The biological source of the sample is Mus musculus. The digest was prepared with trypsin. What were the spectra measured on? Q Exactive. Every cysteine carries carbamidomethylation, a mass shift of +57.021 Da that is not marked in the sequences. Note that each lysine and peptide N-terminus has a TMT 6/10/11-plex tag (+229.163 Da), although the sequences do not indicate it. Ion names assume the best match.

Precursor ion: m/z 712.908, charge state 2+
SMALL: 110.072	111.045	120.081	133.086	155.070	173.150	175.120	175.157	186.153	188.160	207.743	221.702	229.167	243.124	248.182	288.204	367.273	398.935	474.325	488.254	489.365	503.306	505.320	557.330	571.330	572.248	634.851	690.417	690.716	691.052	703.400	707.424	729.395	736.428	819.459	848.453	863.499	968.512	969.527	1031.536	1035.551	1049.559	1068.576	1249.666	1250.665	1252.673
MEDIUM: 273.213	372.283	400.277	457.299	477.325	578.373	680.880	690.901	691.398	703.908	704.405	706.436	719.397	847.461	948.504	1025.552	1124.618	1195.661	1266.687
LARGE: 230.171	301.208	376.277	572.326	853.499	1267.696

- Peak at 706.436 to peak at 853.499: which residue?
  Subtraction gives 147.063, which matches the residue mass of phenylalanine (F) (147.068).

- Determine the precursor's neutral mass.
  Applying (m/z − 1.00728) × 2 yields 1423.801 Da.

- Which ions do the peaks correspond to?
  F immonium: 120.081
whole tag: 230.171
a_1: 273.213
b_1: 301.208
a_2: 372.283
y_1: 376.277
b_2: 400.277
b_3: 457.299
y_2: 477.325
b_4: 572.326
y_3: 578.373
a_5: 691.398
precursor-H2O^2+: 703.908
precursor-NH3^2+: 704.405
y_4: 706.436
b_5: 719.397
a_6: 819.459
b_6: 847.461
y_5: 853.499
b_7: 948.504
y_7: 1025.552
b_8-H2O: 1031.536
b_8: 1049.559
y_8: 1124.618

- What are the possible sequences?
  1) AVGDFQTTK [99%]

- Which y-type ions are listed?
  y1, y2, y3, y4, y5, y7 and y8.

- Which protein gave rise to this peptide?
  Integrin alpha-V (Itgav, P43406), residues 352 to 360.

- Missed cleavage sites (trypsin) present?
  Count: 0.

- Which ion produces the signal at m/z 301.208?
  The identity of the m/z 301.208 peak is b_1: the first residue (A), charge 1+.